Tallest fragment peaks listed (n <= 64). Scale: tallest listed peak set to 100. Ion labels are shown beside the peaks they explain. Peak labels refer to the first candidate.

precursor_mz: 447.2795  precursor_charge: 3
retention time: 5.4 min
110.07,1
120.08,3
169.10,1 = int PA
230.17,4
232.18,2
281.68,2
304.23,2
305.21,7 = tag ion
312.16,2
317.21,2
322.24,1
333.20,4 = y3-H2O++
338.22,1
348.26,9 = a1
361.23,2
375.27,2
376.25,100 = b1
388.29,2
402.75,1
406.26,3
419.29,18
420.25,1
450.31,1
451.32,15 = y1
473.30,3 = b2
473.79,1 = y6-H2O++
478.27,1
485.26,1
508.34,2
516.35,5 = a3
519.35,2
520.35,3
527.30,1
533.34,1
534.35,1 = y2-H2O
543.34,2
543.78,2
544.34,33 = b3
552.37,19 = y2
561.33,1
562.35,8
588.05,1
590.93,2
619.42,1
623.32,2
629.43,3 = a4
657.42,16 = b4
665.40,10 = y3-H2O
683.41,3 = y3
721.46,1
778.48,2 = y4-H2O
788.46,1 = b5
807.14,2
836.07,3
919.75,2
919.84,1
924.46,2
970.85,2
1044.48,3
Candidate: [TMTpro]-APALMTK[TMTpro] [99%]
Theoretical neutral mass: 1338.8190 Da; Mass error: -1.8 ppm; Intensity explained: 71%; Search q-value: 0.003; Observed mass: 1338.817 Da; Order not fixed by the main ion series: none

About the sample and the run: The origin of the sample is Homo sapiens. Sample conditions: run type: fraction series; material: spinal cord tissue; extract: high-pH reversed-phase peptide fraction; fraction: 23. Peptides were produced with trypsin as the protease. MS instrument: Orbitrap Astral | fragmentation: HCD.